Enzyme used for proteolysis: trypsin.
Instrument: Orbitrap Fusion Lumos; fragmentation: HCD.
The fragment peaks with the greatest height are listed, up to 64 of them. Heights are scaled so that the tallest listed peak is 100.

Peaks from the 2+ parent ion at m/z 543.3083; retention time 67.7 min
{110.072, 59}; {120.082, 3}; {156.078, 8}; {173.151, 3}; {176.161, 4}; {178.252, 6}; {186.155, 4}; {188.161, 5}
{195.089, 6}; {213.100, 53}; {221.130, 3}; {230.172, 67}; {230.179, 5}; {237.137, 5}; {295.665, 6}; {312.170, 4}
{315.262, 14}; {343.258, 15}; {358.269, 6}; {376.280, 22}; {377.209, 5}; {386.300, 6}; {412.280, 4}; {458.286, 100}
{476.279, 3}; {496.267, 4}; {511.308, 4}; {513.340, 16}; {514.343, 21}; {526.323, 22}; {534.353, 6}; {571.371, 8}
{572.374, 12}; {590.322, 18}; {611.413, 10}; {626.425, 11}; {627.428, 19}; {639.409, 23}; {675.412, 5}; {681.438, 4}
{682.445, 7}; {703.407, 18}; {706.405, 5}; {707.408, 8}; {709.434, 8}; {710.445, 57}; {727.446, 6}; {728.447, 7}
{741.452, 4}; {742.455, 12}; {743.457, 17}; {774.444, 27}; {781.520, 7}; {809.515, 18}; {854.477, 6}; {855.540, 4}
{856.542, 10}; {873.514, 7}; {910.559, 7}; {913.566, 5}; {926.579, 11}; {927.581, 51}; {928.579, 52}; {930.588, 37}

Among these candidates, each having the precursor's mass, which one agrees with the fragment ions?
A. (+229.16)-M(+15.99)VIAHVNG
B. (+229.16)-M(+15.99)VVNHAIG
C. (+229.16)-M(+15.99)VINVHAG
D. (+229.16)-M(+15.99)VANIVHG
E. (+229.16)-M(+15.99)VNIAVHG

Candidate E.

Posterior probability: 99%
Fragment assignments:
ion	m/z
immonium H	110.072
y2-H2O	195.089
y2	213.100
cleaved tag	230.172
y3	312.170
b1	377.209
b2-CH4SO	412.280
b2	476.279
prec-CH4SO^2+	511.308
b3-CH4SO	526.323
b3	590.322
b4-CH4SO	639.409
a4	675.412
b4	703.407
b5-CH4SO	710.445
b5	774.444
b6-CH4SO	809.515
b6	873.514